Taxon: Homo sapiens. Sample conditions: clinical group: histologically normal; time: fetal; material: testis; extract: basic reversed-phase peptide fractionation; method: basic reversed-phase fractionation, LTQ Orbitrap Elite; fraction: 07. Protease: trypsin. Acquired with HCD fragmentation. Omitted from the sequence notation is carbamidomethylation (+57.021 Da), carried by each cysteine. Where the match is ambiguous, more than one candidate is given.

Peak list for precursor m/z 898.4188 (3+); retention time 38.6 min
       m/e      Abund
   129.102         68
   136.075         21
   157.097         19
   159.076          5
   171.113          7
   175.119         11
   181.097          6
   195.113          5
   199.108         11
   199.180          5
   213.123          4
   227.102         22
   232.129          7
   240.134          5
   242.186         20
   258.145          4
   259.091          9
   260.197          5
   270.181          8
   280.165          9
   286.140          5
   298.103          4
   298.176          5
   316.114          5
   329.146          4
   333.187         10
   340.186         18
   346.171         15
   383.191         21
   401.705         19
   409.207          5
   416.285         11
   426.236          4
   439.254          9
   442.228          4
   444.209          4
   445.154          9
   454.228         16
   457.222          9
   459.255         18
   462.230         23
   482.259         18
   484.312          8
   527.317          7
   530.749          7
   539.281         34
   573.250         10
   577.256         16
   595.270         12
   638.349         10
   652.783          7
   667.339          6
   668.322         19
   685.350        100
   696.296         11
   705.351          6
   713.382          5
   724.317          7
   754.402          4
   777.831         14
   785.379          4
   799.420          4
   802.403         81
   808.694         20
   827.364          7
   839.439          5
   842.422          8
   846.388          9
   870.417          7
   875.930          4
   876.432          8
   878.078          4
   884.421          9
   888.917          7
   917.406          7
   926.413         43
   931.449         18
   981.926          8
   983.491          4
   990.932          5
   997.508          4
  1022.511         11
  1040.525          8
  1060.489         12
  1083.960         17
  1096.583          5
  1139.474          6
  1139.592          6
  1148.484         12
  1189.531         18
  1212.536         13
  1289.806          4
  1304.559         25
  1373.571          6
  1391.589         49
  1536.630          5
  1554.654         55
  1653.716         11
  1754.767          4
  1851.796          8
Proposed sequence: (carb)-LLKEGEEPTVYSDEEEPKDESAR (secure, 99%)
Mods: carbamylation on the N-terminus; Formula: C113H177N29O47; Calculated monoisotopic mass: 2692.2352 Da; Share of listed intensity explained: 66%; Bonds covered: 20 of 22; Measured neutral mass: 2692.235 Da; Stretches of unproven order: G5-E6, S21-A22
Marked peaks:
ion	m/z
y7	802.403
a1	129.102
y13	1554.654
y12	1391.589
y16++	926.413
y11	1304.559
y4	462.230
EP internal	227.102
imm Y	136.075
y21+++	808.694
a2	242.186
y7++	401.705
b1	157.097
y10	1189.531
y8	931.449
y19++	1083.960
y5	577.256
y13++	777.831
y21++	1212.536
y10++	595.270
y20++	1148.484
y9	1060.489
PT internal	199.108
b9-H2O	1022.511
y14	1653.716
y1	175.119
y12++	696.296
y3	333.187
y22+++	846.388
PTV-H2O internal	280.165
y8-H2O++	457.222
EE internal	259.091
EGEE internal	445.154
b2	270.181
b7	842.422
b9	1040.525
y17-H2O++	981.926
y16-H2O++	917.406
y14++	827.364
PT-CO internal	171.113
b4	527.317
y11++	652.783
y9++	530.749
y6	705.351
y20-H2O++	1139.474
PT-H2O internal	181.097
b10	1139.592
y12-H2O	1373.571
EGE internal	316.114
PTV internal	298.176
b6	713.382
y17++	990.932
y13-H2O	1536.630
KE-H2O internal	240.134
SA internal	159.076
KEGE internal	444.209
y15	1754.767
y7-NH3	785.379
EGE-H2O internal	298.103
KE internal	258.145